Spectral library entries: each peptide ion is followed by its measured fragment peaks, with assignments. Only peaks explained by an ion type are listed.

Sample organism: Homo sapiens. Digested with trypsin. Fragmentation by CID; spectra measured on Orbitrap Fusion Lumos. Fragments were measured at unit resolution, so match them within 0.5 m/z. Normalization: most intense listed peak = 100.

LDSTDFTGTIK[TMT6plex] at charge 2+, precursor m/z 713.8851
m=376.4 i=82 <y1>
m=399.3 i=4 <b4-H2O>
m=489.4 i=51 <y2>
m=514.3 i=8 <b5-H2O>
m=532.3 i=15 <b5>
m=556.4 i=3 <y8++>
m=590.7 i=41 <y3>
m=599.9 i=11 <y9++>
m=629.5 i=10 <y4-H2O>
m=647.5 i=100 <y4>
m=651.4 i=4 <a6>
m=661.4 i=12 <b6-H2O>
m=679.4 i=25 <b6>
m=705.0 i=73 <prec-H2O++>
m=730.5 i=9 <y5-H2O>
m=748.6 i=80 <y5>
m=762.5 i=23 <b7-H2O>
m=780.4 i=23 <b7>
m=819.5 i=6 <b8-H2O>
m=837.4 i=9 <b8>
m=877.7 i=5 <y6-H2O>
m=895.7 i=38 <y6>
m=920.5 i=18 <b9-H2O>
m=938.6 i=13 <b9>
m=1010.7 i=18 <y7>
m=1033.5 i=35 <b10-H2O>
m=1051.6 i=28 <b10>
m=1111.7 i=4 <y8>
Match confidence: almost certain

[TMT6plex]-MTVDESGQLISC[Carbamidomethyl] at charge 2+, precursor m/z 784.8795
m=266.1 i=24 <y2>
m=379.2 i=5 <y3>
m=492.3 i=5 <y4>
m=561.4 i=5 <b3>
m=676.4 i=3 <b4>
m=764.4 i=5 <y7>
m=776.0 i=7 <prec-H2O++>
m=805.5 i=7 <b5>
m=892.6 i=4 <b6>
m=949.6 i=2 <b7>
m=1008.5 i=4 <y9>
m=1077.6 i=13 <b8>
m=1190.7 i=20 <b9>
m=1285.8 i=1 <b10-H2O>
m=1303.8 i=100 <b10>
m=1390.8 i=10 <b11>
Match confidence: almost certain

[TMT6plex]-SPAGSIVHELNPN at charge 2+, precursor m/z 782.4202
m=230.2 i=3 <y2>
m=344.2 i=2 <y3>
m=489.9 i=7 <b8++>
m=540.4 i=2 <y10++>
m=554.4 i=23 <b9++>
m=586.3 i=1 <y5>
m=610.9 i=21 <b10++>
m=668.0 i=100 <b11++>
m=716.4 i=11 <b12++>
m=723.4 i=5 <y6>
m=742.5 i=5 <b6>
m=743.5 i=1 <b6 13C>
m=841.6 i=14 <b7>
m=978.6 i=6 <b8>
m=1107.7 i=6 <b9>
m=1220.7 i=10 <b10>
m=1247.7 i=3 <y12>
m=1334.8 i=13 <b11>
m=1335.8 i=1 <b11 13C>
Match confidence: almost certain